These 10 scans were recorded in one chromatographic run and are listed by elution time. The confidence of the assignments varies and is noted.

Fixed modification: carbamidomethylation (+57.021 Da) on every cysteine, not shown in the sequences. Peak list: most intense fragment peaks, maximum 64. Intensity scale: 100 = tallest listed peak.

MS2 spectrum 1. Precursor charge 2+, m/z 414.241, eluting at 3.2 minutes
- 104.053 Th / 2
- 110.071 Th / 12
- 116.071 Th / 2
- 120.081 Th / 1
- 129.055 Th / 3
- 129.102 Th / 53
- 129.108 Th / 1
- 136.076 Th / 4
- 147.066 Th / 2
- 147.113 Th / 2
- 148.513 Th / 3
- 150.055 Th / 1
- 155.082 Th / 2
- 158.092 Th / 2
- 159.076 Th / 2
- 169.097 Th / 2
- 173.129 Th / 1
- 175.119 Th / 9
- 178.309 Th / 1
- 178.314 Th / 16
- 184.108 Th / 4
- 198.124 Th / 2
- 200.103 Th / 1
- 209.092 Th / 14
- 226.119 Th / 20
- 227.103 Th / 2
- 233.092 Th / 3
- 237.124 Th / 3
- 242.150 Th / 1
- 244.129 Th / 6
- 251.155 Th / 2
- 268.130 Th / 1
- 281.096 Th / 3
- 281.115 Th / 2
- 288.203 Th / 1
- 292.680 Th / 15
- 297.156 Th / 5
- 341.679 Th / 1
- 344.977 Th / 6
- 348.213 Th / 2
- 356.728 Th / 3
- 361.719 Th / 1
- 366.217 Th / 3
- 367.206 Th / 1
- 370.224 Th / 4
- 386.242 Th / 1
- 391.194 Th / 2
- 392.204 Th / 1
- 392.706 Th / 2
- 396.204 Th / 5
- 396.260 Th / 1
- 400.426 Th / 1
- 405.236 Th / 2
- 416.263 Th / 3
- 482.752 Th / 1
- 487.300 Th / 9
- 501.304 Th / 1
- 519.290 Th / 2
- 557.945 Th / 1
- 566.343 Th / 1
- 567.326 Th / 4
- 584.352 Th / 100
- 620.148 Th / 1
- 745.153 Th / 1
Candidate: DKPAQIR 0.95
Peaks accounted for: y1 175.12; y2 288.20; y3 416.26; y4 487.30; y5 584.35; y5++ 292.68; y6++ 356.73; b2 244.13; y1-NH3 158.09; y5-NH3 567.33; y6-NH3++ 348.21; b2-H2O 226.12; b2-NH3 227.10; prec-H2O++ 405.24; internal PA 169.10; internal AQ 200.10; internal QI 242.15; internal PAQ 297.16

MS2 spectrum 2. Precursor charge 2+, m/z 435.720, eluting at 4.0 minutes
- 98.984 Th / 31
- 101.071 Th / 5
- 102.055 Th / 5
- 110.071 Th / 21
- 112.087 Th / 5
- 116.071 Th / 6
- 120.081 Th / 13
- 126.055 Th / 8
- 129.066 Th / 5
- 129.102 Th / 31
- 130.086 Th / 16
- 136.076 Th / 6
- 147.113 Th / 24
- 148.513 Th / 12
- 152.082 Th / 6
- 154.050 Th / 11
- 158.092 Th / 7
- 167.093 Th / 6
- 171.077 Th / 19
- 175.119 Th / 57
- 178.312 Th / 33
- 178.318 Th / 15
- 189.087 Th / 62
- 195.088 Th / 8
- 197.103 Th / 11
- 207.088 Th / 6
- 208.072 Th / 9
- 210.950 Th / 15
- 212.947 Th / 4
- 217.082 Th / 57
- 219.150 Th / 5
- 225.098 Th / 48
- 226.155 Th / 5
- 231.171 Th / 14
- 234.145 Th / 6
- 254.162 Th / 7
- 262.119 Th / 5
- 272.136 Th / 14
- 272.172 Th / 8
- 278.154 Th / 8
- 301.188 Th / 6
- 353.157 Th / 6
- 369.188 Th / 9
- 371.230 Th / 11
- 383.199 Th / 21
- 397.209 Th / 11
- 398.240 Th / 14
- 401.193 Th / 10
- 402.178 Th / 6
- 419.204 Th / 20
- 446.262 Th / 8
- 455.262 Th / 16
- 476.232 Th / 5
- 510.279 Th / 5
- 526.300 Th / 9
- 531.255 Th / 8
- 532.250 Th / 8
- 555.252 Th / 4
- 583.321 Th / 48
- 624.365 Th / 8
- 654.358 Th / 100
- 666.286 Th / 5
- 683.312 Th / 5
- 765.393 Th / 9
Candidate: SEAGAGPGPK 0.99
Peaks accounted for: y1 147.11; y3 301.19; y4 398.24; y5 455.26; y6 526.30; y7 583.32; y8 654.36; b2 217.08; y1-H2O 129.10; y1-NH3 130.09; y2-H2O 226.16; y9-H2O 765.39; y9-H2O++ 383.20; a2 189.09; Imm-E 102.06

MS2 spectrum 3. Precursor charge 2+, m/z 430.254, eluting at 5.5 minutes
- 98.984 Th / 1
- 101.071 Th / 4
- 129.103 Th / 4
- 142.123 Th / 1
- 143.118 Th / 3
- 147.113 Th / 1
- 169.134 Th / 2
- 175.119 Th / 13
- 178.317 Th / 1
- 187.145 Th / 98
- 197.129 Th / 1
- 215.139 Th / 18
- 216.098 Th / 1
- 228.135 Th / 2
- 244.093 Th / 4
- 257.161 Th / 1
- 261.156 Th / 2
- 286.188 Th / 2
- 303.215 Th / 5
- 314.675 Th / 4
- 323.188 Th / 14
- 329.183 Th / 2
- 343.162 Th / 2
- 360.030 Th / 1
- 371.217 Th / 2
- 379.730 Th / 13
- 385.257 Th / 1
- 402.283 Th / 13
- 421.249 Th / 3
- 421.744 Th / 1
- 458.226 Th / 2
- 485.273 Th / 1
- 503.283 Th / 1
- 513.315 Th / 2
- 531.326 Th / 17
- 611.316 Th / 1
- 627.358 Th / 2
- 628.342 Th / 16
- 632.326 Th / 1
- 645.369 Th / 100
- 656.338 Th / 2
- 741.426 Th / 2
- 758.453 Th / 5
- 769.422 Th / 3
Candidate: unknown

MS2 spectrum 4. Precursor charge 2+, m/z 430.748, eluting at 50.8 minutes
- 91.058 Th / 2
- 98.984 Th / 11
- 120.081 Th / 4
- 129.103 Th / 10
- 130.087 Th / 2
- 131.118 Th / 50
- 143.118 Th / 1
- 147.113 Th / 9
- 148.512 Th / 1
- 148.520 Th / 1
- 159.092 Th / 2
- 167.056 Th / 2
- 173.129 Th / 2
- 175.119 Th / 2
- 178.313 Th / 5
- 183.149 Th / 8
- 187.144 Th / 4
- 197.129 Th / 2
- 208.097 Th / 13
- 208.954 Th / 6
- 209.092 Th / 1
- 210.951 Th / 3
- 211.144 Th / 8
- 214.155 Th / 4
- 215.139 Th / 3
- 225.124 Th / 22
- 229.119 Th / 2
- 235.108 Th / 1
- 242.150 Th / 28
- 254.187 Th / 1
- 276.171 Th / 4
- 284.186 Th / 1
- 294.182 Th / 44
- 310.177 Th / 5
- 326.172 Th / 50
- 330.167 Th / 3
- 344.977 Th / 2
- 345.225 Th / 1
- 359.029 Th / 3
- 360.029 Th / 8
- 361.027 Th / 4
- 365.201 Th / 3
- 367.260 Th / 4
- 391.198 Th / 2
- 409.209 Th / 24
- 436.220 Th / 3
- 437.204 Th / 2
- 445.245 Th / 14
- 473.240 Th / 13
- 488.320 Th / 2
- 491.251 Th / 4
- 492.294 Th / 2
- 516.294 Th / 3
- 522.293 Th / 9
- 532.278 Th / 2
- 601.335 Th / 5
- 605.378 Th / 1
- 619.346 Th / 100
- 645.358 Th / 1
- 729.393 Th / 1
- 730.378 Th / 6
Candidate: LQPLDFK 0.90
Peaks accounted for: y1 147.11; y2 294.18; y3 409.21; y4 522.29; y5 619.35; y5++ 310.18; b2 242.15; y1-H2O 129.10; y1-NH3 130.09; y2-H2O 276.17; y3-H2O 391.20; y5-H2O 601.34; y6-H2O 729.39; y6-NH3 730.38; y6-H2O++ 365.20; b2-NH3 225.12; a2 214.16; internal PL-CO 183.15; internal PL 211.14; internal LD 229.12; internal PLD 326.17; internal PLDF 473.24; Imm-F 120.08

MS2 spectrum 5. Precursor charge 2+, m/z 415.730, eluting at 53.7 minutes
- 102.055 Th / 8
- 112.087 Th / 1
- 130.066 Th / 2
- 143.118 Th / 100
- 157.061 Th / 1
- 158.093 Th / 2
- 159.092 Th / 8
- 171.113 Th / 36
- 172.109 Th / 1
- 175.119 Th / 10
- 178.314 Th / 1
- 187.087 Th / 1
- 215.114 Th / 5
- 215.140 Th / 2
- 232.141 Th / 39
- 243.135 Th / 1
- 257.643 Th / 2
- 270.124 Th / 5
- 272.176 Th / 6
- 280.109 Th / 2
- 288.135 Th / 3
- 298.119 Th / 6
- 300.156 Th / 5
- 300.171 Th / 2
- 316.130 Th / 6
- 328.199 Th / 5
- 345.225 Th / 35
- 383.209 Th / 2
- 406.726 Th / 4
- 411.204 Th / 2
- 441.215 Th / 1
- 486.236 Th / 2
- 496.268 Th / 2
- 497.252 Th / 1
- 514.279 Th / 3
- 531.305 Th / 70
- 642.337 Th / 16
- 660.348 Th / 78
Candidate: GLEWLGR 0.40; else GLEWIGR 0.40
The I/L forms fit the peaks equally well.
Peaks accounted for under the best match: y1 175.12; y2 232.14; y3 345.23; y4 531.31; y5 660.35; b2 171.11; b3 300.16; b4 486.24; y1-NH3 158.09; y2-NH3 215.11; y3-NH3 328.20; y4-NH3 514.28; y4-NH3++ 257.64; y5-H2O 642.34; a2 143.12; prec-H2O++ 406.73; internal LE-CO 215.14; internal LE 243.14; internal WL-CO 272.18; internal EW-CO 288.14; internal EW-H2O 298.12; internal WL 300.17; internal EW 316.13; Imm-E 102.06; Imm-R-NH3 112.09; Imm-W 159.09

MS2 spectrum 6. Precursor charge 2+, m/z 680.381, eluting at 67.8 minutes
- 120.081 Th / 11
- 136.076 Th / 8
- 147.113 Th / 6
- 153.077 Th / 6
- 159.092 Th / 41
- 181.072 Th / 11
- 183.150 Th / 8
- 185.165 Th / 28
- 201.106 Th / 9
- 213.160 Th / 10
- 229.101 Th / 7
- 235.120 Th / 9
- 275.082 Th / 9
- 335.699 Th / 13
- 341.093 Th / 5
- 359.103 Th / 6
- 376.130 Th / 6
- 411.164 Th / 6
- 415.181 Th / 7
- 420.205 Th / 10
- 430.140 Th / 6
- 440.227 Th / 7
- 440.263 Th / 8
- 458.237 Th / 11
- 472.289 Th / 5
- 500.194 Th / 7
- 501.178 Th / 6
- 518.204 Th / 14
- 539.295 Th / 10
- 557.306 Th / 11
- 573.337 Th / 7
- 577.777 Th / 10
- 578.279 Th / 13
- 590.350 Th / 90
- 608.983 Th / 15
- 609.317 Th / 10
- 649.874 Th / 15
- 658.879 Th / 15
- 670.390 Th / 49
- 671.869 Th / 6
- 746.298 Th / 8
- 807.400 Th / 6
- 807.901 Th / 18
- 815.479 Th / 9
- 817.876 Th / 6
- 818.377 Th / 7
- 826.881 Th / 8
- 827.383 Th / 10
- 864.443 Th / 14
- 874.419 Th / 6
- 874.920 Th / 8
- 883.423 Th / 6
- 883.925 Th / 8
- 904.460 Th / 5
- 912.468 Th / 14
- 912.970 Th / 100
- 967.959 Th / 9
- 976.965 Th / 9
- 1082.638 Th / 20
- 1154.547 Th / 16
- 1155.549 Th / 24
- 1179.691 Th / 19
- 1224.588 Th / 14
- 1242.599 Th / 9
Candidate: none found

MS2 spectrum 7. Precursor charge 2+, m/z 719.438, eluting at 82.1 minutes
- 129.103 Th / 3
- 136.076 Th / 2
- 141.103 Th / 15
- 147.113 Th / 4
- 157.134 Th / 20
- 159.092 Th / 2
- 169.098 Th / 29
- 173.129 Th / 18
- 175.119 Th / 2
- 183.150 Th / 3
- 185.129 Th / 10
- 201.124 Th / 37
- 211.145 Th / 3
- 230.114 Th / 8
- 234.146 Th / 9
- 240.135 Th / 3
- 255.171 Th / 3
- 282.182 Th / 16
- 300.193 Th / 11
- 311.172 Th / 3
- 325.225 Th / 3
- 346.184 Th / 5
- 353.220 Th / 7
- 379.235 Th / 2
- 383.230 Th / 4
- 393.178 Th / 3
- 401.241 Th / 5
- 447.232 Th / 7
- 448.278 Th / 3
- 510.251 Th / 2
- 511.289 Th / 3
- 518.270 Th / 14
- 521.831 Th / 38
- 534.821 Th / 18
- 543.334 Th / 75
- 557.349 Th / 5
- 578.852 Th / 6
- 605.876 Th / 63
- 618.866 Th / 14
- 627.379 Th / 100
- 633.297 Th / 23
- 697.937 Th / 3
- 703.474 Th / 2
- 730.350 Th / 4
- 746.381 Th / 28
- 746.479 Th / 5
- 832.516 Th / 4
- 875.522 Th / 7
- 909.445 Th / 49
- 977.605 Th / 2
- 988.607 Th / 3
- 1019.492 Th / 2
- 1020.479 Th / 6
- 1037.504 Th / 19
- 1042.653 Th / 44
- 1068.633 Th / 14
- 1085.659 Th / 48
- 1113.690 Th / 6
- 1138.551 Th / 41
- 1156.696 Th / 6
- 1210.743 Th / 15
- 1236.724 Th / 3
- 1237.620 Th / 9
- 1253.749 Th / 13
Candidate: no reliable match

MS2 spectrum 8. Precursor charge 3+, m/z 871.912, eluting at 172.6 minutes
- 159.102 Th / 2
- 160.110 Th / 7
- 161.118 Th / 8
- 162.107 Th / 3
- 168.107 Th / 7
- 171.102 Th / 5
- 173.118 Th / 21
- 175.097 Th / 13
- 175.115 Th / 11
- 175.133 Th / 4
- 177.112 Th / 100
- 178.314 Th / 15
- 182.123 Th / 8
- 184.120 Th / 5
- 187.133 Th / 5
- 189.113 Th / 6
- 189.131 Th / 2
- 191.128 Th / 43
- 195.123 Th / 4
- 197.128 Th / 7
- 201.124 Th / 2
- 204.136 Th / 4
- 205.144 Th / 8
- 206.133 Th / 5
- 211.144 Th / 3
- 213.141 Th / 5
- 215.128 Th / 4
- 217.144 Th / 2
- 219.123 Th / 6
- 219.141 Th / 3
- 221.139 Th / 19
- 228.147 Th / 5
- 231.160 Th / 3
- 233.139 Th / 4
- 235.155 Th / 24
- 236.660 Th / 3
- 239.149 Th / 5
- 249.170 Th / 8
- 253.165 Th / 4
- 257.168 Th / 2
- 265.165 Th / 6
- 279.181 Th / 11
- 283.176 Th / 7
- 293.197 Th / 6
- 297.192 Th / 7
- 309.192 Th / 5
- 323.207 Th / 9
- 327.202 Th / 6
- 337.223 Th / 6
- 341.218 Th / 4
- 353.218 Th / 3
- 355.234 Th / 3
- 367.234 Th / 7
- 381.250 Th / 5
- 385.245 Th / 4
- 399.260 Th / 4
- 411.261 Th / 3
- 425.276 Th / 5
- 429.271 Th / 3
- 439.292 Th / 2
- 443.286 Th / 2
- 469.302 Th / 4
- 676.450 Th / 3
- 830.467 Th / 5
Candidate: none found

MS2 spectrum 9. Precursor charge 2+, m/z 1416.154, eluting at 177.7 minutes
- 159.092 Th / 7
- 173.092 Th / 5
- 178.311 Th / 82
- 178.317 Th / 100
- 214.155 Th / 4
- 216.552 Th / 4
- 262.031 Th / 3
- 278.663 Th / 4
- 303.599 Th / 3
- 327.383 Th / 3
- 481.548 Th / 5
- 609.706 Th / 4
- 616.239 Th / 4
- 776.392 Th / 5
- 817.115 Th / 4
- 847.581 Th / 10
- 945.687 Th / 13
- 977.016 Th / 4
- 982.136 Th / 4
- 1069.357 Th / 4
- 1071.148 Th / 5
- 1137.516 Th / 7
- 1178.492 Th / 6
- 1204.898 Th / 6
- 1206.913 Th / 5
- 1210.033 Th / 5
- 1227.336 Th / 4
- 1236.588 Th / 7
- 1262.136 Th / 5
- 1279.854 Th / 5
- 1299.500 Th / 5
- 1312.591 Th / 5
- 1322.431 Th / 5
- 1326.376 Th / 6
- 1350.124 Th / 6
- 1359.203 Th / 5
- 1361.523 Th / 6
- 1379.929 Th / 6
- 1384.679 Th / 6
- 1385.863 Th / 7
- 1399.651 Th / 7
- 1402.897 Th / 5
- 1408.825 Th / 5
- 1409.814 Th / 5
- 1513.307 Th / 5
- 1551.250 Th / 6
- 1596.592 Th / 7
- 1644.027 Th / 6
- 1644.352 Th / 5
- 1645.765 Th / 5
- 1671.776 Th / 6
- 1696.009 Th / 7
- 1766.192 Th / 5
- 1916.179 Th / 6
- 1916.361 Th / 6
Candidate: unassigned

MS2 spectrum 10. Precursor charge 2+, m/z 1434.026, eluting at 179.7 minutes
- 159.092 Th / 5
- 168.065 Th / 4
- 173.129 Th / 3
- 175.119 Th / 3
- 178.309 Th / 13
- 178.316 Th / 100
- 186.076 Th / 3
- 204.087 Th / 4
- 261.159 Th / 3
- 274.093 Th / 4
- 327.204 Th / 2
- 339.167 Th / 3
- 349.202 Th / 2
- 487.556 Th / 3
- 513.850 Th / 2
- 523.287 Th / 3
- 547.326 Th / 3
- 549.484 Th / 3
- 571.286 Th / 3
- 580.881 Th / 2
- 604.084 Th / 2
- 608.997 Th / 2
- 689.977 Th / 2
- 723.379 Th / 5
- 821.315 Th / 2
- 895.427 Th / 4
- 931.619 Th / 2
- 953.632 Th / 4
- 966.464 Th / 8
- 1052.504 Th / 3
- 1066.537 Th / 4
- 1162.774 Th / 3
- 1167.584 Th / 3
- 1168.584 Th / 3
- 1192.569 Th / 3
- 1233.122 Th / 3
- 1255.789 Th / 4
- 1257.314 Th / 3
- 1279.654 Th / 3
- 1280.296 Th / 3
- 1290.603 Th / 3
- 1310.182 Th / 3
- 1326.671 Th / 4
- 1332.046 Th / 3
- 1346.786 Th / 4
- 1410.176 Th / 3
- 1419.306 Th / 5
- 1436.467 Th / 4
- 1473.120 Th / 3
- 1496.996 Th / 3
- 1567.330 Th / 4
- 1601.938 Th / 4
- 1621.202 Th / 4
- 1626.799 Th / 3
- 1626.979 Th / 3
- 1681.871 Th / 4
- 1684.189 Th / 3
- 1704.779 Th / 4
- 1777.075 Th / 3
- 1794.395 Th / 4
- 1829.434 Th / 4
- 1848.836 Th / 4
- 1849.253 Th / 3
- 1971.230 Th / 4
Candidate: none found

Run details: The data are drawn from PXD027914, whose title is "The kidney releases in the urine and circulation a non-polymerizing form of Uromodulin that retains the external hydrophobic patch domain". The biological material was derived from Homo sapiens. Conditions of this sample: method: Orbitrap Fusion Lumos, trypsin digest, EThcD. Protease used: trypsin. Frag. method: HCD.